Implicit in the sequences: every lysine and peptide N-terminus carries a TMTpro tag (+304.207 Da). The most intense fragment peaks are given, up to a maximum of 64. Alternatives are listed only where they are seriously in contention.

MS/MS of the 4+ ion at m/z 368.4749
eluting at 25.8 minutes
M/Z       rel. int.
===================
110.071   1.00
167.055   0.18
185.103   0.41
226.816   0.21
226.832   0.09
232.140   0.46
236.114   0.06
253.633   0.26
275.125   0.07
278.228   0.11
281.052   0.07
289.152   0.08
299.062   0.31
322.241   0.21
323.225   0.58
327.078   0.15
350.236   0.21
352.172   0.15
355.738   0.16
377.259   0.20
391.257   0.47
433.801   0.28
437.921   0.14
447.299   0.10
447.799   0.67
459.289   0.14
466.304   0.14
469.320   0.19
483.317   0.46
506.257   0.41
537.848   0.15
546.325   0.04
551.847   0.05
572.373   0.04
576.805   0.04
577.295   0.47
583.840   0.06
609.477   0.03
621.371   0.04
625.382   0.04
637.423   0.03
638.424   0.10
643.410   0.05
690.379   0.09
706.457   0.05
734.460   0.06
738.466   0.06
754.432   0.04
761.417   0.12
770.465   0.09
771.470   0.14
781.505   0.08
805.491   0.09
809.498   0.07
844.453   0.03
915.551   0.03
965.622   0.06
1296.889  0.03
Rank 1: KLDETTR (low, 50%) / another sequence or form (low, 50%)
Identified fragments:
y4^2	253.633
b3^2	483.317
y4	506.257
b3	965.622

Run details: Digestion enzyme: trypsin. The measurements were made on Orbitrap Fusion Lumos.